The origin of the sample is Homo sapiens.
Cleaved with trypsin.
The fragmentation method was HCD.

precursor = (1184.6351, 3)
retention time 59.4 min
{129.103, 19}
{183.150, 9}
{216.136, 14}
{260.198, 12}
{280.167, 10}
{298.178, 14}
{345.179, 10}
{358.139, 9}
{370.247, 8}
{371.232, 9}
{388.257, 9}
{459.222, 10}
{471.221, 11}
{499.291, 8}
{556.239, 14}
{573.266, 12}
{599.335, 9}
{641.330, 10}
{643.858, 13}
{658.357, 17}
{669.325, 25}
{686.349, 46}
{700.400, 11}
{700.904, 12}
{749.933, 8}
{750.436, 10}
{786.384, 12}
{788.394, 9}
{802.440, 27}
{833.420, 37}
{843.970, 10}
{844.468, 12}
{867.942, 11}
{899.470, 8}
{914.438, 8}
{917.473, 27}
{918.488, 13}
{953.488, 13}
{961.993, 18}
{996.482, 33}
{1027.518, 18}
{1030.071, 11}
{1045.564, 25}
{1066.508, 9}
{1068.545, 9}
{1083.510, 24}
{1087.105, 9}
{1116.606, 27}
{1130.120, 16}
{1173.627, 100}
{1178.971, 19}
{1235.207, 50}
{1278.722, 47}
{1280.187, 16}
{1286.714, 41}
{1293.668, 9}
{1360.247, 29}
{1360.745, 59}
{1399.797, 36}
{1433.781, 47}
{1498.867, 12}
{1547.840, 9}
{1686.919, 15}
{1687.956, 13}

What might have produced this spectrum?
SKENNIFYSPISITSALGMVLLGAKDNTAQQIK (confidence 0.99)

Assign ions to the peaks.
260.198 y2 | 388.257 y3 | 802.440 y7 | 917.473 y8 | 1045.564 y9 | 1116.606 y10 | 1173.627 y11 | 1286.714 y12 | 643.858 y12 2+ | 1399.797 y13 | 700.400 y13 2+ | 1498.867 y14 | 749.933 y14 2+ | 1686.919 y16 | 843.970 y16 2+ | 1030.071 y20 2+ | 1130.120 y22 2+ | 1235.207 y24 2+ | 1278.722 y25 2+ | 1360.247 y26 2+ | 1433.781 y27 2+ | 216.136 b2 | 345.179 b3 | 459.222 b4 | 573.266 b5 | 686.349 b6 | 833.420 b7 | 996.482 b8 | 1083.510 b9 | 1293.668 b11 | 961.993 b18 2+ | 1027.518 b19 2+ | 129.103 y1-H2O | 370.247 y3-H2O | 371.232 y3-NH3 | 499.291 y4-NH3 | 899.470 y8-H2O | 556.239 b5-NH3 | 669.325 b6-NH3 | 867.942 b16-H2O 2+ | 953.488 b18-NH3 2+ | 1068.545 b20-NH3 2+ | 658.357 a6 | 1178.971 prec-NH3 3+ | 280.167 internal SPI-H2O | 298.178 internal SPI | 358.139 internal ENN | 471.221 internal ENNI | 700.904 y13 2+ iso1 | 750.436 y14 2+ iso1 | 844.468 y16 2+ iso1 | 1360.745 y26 2+ iso1

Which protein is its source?
Serpin B3 (SERPINB3, P29508), residues 22 to 54.